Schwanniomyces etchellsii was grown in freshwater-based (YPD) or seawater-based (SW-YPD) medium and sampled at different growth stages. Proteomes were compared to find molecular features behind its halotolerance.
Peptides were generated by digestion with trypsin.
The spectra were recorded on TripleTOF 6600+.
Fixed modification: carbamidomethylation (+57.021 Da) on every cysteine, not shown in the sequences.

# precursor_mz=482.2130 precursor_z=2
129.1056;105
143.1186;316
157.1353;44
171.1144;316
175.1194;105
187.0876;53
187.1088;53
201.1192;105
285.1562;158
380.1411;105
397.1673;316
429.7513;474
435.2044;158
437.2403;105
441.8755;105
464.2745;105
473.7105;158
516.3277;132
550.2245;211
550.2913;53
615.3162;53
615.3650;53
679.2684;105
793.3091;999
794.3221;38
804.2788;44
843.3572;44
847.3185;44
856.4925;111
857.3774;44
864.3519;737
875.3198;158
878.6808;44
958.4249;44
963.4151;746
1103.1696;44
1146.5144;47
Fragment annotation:
175.1194	y1 +R
435.2044	y3 +ME
550.2245	y4 +D
679.2684	y5 +E
793.3091	y6 +N
397.1673	y6++
864.3519	y7 +A
171.1144	b2 +VA
285.1562	b3 +N
847.3185	y7-NH3
143.1186	a2
963.4151	parent
Possible sequences:
* VANEDMER, probability 99%
PTMs: none
Theoretical neutral mass: 962.4127 Da
Share of listed intensity explained: 64%
Backbone bonds with an ion: 6 of 7
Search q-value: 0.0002
Observed mass: 962.411 Da